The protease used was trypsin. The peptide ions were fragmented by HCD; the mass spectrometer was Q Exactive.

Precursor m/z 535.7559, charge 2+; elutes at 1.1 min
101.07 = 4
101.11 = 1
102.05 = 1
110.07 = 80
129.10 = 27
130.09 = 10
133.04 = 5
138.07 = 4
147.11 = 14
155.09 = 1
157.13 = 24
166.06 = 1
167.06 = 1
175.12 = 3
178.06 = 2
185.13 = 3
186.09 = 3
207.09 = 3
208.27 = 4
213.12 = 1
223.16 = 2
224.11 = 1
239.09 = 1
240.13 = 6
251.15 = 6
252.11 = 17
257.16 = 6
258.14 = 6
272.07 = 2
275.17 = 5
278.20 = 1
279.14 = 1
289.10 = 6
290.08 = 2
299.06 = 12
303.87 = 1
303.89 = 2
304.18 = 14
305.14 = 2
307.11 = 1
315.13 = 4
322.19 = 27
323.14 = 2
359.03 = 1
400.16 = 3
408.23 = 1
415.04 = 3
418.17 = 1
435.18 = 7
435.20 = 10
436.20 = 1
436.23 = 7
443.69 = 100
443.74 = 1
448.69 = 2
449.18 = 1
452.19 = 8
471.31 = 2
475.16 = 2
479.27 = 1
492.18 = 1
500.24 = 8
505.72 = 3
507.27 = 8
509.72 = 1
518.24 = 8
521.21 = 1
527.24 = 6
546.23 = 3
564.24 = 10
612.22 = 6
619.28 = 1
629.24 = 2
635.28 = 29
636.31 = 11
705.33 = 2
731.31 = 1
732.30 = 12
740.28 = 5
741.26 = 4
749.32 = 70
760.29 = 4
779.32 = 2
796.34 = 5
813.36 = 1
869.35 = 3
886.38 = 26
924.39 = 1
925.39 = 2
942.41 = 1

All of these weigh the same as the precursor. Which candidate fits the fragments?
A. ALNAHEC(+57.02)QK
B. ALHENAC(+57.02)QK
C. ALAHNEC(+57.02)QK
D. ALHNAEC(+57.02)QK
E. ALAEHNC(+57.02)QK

D, peptide ALHNAEC(+57.02)QK.

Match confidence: 0.99
Annotation: 101.07: imm Q; 101.11: imm K; 102.05: imm E; 110.07: imm H; 129.10: y1-H2O; 130.09: y1-NH3; 133.04: imm C(cam); 147.11: y1; 157.13: a2; 185.13: b2; 186.09: internal-NA; 223.16: internal-LH-CO; 224.11: internal-HN-CO; 251.15: internal-LH; 252.11: internal-HN; 257.16: y2-H2O; 258.14: y2-NH3; 272.07: internal-EC(+57.02)-H2O; 275.17: y2; 289.10: internal-C(+57.02)Q; 290.08: internal-EC(+57.02); 304.18: b3-H2O; 315.13: internal-NAE; 322.19: b3; 323.14: internal-HNA; 408.23: a4; 418.17: y3-NH3; 435.18: y7-NH3^2; 435.20: y3; 436.23: b4; 443.69: y7^2; 452.19: internal-HNAE; 475.16: internal-NAEC(+57.02); 479.27: a5; 500.24: y8^2; 507.27: b5; 527.24: parent-NH3^2; 546.23: y4-H2O; 564.24: y4; 619.28: b6-NH3; 635.28: y5; 636.31: b6; 731.31: y6-H2O; 732.30: y6-NH3; 749.32: y6; 779.32: b7-NH3; 796.34: b7; 869.35: y7-NH3; 886.38: y7; 924.39: b8